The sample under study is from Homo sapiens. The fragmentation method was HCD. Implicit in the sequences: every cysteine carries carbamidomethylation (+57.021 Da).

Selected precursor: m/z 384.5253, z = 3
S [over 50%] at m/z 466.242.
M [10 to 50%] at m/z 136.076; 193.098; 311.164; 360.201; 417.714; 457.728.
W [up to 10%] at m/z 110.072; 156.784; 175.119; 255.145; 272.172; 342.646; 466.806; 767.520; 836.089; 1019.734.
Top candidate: GYPDRYQPR
Est. probability: 99%
Modified residues: none
Calculated mass: 1150.5520 Da
From protein: Decapping and exoribonuclease protein (DXO, O77932)
Protein positions: 87-95
Taxon: Homo sapiens
Measured neutral mass: 1150.554 Da
Annotated peaks:
136.076 → imm Y
175.119 → y1
193.098 → a2
255.145 → y2-NH3
272.172 → y2
311.164 → y7+++
360.201 → y5++
417.714 → y6++
457.728 → y7-NH3++
466.242 → y7++